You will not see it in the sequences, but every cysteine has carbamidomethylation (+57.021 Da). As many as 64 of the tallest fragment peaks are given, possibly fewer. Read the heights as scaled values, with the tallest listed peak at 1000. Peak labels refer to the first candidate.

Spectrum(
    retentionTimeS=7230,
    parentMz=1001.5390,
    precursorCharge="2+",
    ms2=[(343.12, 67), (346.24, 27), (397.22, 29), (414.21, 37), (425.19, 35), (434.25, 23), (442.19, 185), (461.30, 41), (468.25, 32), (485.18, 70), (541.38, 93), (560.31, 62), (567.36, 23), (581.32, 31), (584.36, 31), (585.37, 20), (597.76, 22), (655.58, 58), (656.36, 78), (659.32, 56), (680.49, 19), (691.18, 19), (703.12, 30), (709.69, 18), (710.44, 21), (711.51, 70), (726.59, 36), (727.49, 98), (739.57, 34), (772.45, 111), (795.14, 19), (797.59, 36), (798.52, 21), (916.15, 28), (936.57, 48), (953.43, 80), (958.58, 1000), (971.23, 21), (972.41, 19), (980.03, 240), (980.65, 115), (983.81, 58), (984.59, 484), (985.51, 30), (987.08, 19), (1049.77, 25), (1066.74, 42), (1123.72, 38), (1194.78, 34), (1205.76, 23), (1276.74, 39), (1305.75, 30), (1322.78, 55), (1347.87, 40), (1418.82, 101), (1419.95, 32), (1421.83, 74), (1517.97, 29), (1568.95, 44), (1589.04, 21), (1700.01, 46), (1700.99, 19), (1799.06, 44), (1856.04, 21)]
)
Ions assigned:
- y4, 434.25
- y5 +F, 581.32
- y6 +V, 680.49
- y11, 1205.76
- y12 +A, 1276.74
- y13 +A, 1347.87
- y14 +A, 1418.82
- y15 +V, 1517.97
- y16 +A, 1589.04
- y18++ +NQ, 916.15
- b4, 414.21
- b5 +A, 485.18
- b6 +V, 584.36
- b7 +A, 655.58
- b8 +A, 726.59
- b9 +A, 797.59
- b10 +R, 953.43
- b11 +L, 1066.74
- b12 +G, 1123.72
- b13 +A, 1194.78
- b14 +Q, 1322.78
- b15 +V, 1421.83
- b16 +F, 1568.95
- b18 +MV, 1799.06
- b19 +G, 1856.04
- b4-NH3, 397.22
- b5-NH3, 468.25
- b6-NH3, 567.36
- b14-NH3, 1305.75
- b9 isotope, 798.52
- y14 isotope, 1419.95
First choice: (+43.01)-GANQAVAAARLGAQVFMVGK 0.70
Neutral mass: 2001.063 Da

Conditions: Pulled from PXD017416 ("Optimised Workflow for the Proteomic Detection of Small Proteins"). The material is from Bacillus subtilis subsp. subtilis str. 168. The sample: strain: 168 trp+; material: cells; extract: Lys-C digest; method: LTQ Orbitrap Elite, CID. Ion dissociation was performed by CID. Fragments were measured at unit resolution, so match them within 0.5 m/z.